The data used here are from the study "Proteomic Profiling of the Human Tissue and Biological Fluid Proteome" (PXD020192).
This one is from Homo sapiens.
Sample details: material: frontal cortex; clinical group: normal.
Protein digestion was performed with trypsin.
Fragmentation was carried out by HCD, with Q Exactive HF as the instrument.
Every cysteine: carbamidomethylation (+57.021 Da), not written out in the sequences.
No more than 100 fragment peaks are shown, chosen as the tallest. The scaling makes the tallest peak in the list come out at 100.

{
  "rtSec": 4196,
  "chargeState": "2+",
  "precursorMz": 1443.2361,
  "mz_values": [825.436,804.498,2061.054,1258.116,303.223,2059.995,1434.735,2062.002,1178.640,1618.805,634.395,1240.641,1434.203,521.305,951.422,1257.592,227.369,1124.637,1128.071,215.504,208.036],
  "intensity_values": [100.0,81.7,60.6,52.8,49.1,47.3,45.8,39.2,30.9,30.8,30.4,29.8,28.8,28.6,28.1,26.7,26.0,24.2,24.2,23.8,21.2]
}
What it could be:
  KIEPELDGSAQVTSHDASTN(deam)GLINFIK	90%
Formula: C125H201N33O45 | Calculated monoisotopic mass: 2884.4454 Da | Mass error: +4.2 ppm | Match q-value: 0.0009 | Source protein: Glucose-6-phosphate isomerase (GPI, P06744) | Position in protein: 524-550 | Species: Homo sapiens | Measured neutral mass: 2884.458 Da
Peak identities:
* 521.305 = y4+
* 634.395 = y5+
* 804.498 = y7+
* 1178.640 = y11+
* 1618.805 = y15+
* 1258.116 = y24++
* 825.436 = b7+